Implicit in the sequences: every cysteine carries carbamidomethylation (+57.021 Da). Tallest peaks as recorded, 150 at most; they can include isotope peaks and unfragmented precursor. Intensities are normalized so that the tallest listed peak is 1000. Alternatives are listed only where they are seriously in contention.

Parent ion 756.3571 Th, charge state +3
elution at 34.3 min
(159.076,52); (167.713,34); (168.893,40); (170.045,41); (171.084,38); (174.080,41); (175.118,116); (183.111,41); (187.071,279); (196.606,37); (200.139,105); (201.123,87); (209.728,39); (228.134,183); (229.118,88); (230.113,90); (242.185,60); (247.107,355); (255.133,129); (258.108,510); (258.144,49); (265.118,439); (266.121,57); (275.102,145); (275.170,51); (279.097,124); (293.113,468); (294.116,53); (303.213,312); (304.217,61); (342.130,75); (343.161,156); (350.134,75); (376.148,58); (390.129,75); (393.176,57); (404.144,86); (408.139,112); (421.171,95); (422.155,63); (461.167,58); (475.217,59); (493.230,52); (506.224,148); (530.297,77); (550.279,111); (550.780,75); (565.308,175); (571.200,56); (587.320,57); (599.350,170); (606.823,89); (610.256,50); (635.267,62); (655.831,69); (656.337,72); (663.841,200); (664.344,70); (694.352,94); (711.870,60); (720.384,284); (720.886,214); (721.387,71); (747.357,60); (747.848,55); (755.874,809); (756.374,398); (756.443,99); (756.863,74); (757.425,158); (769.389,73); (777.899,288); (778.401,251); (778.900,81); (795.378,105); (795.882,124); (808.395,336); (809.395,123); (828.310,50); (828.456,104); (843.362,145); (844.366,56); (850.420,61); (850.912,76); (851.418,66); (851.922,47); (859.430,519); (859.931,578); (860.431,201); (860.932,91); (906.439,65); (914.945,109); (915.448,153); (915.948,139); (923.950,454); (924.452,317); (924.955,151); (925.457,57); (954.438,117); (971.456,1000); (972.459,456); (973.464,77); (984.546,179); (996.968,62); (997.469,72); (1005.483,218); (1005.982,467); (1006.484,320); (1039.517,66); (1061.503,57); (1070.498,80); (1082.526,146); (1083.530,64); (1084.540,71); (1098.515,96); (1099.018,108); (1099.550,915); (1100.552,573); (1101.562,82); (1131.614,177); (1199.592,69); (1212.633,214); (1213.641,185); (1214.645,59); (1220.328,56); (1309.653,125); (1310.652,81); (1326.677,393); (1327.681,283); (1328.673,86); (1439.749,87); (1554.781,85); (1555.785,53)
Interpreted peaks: 159.076 internal-GE-CO, 187.071 internal-GE, 200.139 internal-IN-CO, 201.123 internal-DI-CO, 228.134 internal-IN, 229.118 internal-DI, 230.113 a3, 242.185 internal-IK, 258.108 b3, 265.118 internal-EY-CO, 266.121 internal-EY-CO 13C, 275.102 internal-EY-H2O, 279.097 internal-YD, 293.113 internal-EY, 294.116 internal-EY 13C, 303.213 y2, 304.217 y2 13C, 343.161 internal-DIN, 350.134 internal-GEY, 390.129 internal-EYD-H2O, 393.176 a4, 404.144 internal-EYE-H2O, 408.139 internal-EYD, 421.171 b4, 422.155 internal-EYE, 506.224 internal-YDIN, 550.279 y8(2+), 550.780 y8(2+) 13C, 565.308 y4, 571.200 internal-YEYD, 606.823 y9(2+), 663.841 y10(2+), 664.344 y10(2+) 13C, 694.352 y5, 711.870 y11-NH3(2+), 720.384 y11(2+), 720.886 y11(2+) 13C, 721.387 y11(2+) 13C2, 769.389 y12-NH3(2+), 777.899 y12(2+), 778.401 y12(2+) 13C, 778.900 y12(2+) 13C2, 808.395 y6, 809.395 y6 13C, 828.310 b7, 843.362 b14-NH3(2+), 850.420 y13-H2O(2+), 850.912 y13-NH3(2+), 851.418 y13-NH3(2+) 13C, 851.922 y13-NH3(2+) 13C2, 859.430 y13(2+), 859.931 y13(2+) 13C, 860.431 y13(2+) 13C2, 860.932 y13(2+) 13C3, 914.945 y14-H2O(2+), 915.448 y14-H2O(2+) 13C, 915.948 y14-H2O(2+) 13C2, 923.950 y14(2+), 924.452 y14(2+) 13C, 924.955 y14(2+) 13C2, 925.457 y14(2+) 13C3, 954.438 y7-NH3, 971.456 y7, 972.459 y7 13C, 973.464 y7 13C2, 996.968 y15-NH3(2+), 997.469 y15-NH3(2+) 13C, 1005.483 y15(2+), 1005.982 y15(2+) 13C, 1006.484 y15(2+) 13C2, 1082.526 y8-NH3, 1083.530 y8-NH3 13C, 1084.540 y8-NH3 13C2, 1098.515 y17(2+), 1099.018 y17(2+) 13C, 1099.550 y8, 1100.552 y8 13C, 1101.562 y8 13C2, 1212.633 y9, 1213.641 y9 13C, 1214.645 y9 13C2, 1309.653 y10-NH3, 1310.652 y10-NH3 13C, 1326.677 y10, 1327.681 y10 13C, 1328.673 y10 13C2, 1439.749 y11, 1554.781 y12, 1555.785 y12 13C
Ranking:
1. AGEYEYDINIKYNEFDRK	99%
Formula: C102H147N25O34
Mass error: -2.1 ppm
Matched intensity: 78%
Bond coverage: 14 of 17
Protein match: Acriflavin resistance protein (Fjoh_1268, A5FKH7)
Protein's organism: Flavobacterium johnsoniae
Precursor neutral mass: 2266.049 Da
Order taken from the database: G2-E3, F15-D16, R17-K18

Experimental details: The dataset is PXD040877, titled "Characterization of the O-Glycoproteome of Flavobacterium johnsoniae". The sample originates from Flavobacterium johnsoniae UW101. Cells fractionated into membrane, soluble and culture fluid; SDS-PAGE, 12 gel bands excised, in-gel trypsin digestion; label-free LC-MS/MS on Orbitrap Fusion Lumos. Recorded for this sample: strain: UW101; extract: SDS-PAGE gel bands, trypsin digest. Proteins were cut into peptides with trypsin. Mass spectrometer: Orbitrap Fusion Lumos.